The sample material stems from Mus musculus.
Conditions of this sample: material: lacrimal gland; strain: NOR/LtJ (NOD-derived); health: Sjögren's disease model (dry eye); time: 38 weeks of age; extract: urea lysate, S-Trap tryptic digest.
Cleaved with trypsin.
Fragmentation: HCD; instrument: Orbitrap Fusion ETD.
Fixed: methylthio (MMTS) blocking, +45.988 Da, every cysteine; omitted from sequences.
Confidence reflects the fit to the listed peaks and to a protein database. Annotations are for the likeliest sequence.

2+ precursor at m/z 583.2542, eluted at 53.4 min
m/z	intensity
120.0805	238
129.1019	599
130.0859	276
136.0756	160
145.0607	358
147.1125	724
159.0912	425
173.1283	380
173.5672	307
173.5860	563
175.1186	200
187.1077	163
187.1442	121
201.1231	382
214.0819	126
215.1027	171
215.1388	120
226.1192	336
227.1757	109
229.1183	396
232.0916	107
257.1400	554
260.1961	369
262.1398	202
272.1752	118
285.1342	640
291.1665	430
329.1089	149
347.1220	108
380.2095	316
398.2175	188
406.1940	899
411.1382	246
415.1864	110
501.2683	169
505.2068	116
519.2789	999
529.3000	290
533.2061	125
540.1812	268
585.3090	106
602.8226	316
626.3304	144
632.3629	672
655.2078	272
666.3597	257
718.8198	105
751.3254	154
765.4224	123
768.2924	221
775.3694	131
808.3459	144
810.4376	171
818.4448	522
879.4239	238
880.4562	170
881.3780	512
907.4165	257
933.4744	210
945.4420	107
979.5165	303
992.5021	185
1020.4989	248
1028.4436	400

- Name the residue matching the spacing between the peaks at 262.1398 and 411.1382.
  The observed gap, 148.9984, agrees with the residue mass of cysteine (C) with methylthio (MMTS) blocking, 148.9969.

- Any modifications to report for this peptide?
  Negative.

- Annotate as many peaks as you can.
    120.0805 imm F
  129.1019 y1-H2O
  130.0859 y1-NH3
  147.1125 y1
  257.1400 a2
  262.1398 y2
  285.1342 b2
  380.2095 b3-H2O
  398.2175 b3
  411.1382 y3
  540.1812 y4
  626.3304 b5
  655.2078 y5
  768.2924 y6
  881.3780 y7
  1028.4436 y8

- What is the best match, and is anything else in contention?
  HFILDECDK
Assignment confidence: confident
Likely interfering peptide: VDIDTPQVDVHGPDLK/3 at m/z 583.30, with b2 215.1027, y2 260.1961, y5 529.3000, y6 666.3597, y7 765.4224, y8 880.4562, y9 979.5165